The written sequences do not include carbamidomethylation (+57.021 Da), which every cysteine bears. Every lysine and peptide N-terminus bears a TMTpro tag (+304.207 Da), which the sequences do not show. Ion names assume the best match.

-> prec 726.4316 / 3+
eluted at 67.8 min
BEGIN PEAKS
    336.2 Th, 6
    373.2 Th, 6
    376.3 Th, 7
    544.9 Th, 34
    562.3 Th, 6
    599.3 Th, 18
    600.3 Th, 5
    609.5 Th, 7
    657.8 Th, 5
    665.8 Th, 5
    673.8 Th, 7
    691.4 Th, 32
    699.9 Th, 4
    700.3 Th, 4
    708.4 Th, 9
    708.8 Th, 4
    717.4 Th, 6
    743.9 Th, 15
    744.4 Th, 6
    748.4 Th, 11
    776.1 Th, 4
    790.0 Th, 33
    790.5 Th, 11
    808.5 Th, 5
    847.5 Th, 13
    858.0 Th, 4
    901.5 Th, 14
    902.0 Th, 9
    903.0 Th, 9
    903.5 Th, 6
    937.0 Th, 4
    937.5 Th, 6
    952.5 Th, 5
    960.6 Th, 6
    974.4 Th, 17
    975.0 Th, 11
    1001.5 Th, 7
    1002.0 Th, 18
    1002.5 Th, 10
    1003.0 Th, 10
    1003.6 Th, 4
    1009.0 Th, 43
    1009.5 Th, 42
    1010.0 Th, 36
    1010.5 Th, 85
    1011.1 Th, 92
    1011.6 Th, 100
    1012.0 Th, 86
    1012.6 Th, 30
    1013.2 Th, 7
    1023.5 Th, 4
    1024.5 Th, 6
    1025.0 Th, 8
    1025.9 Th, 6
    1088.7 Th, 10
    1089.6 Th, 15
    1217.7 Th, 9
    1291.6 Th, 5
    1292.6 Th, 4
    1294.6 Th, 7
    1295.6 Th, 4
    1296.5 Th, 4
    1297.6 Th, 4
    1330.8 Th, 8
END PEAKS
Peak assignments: 373.2 [y3]; 376.3 [b1]; 544.9 [y7++]; 562.3 [b3]; 599.3 [y5]; 609.5 [y8++]; 691.4 [b4]; 743.9 [y11++]; 748.4 [b5]; 790.0 [b10++]; 808.5 [y12++]; 847.5 [b6]; 858.0 [y13++]; 901.5 [y14++]; 903.0 [b12++]; 952.5 [b13++]; 960.6 [b7]; 1002.0 [b14++]; 1088.7 [y7]; 1089.6 [b8]; 1217.7 [y8]; 1330.8 [y9]
Peptide: ASVEGVIEGKPEVVR, probability 99%
Modifications: only the fixed ones; Chemical formula: C84[13C]14H167N21[15N]4O29; Calculated monoisotopic mass: 2176.2713 Da; Precursor error: +0.8 ppm; Matched intensity: 28%; Bond coverage: 12 of 14; Protein's organism: Streptomyces formicae; Neutral mass: 2176.273 Da; Order not shown by the fragments: G9-K10, P11-E12

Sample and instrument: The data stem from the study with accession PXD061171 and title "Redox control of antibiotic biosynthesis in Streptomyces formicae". Sample source (organism): Streptomyces formicae. Sample conditions: material: whole-cell biomass; medium: SFM agar; time: 5 days growth. Proteins were cut into peptides with trypsin. Recorded with CID fragmentation (instrument: Orbitrap Eclipse). The fragment scans are low resolution (about ±0.5 m/z).